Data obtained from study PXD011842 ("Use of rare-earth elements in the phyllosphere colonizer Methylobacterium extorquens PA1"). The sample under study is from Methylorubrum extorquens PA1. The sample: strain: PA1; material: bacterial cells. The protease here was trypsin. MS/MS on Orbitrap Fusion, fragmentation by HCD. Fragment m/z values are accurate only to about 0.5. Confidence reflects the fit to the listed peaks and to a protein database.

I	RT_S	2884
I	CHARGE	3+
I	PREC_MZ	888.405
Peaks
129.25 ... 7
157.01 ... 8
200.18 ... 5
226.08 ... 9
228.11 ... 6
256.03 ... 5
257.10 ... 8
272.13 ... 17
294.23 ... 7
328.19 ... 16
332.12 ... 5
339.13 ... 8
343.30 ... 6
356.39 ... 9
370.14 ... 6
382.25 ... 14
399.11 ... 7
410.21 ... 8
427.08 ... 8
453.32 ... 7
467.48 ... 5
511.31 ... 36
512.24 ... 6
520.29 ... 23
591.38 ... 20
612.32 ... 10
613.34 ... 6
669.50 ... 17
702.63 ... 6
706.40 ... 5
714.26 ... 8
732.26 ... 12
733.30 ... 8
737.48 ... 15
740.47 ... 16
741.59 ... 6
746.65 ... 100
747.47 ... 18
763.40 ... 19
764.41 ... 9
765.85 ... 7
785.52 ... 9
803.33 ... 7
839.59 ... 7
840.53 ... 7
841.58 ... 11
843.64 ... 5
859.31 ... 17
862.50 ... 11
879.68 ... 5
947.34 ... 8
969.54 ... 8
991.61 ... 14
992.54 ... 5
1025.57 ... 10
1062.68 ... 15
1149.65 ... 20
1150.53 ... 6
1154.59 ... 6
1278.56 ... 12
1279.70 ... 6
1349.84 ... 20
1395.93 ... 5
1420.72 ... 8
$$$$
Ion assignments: 272.13 y_2 +PR, 343.30 y_3 +A, 511.31 y_5 +PA, 612.32 y_6 +T, 740.47 y_7 +Q, 1025.57 y_10 +GEV, 669.50 y_13^2+ +PSQ, 746.65 y_15^2+ +PG, 859.31 y_17^2+ +PQ, 332.12 b_3 +SED, 732.26 b_7, 803.33 b_8 +A, 947.34 b_10 +GS, 737.48 y_15-18^2+, 714.26 b_7-18, 512.24 y_5 M+1, 741.59 y_7 M+1
Top hit: SEDPDGMAGSPQPGPSQGEVQTPAAPR, probability 0.99
Modifications: none | Chemical formula: C109H171N33O43S | Monoisotopic mass: 2662.1929 Da | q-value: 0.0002 | Measured neutral mass: 2662.193 Da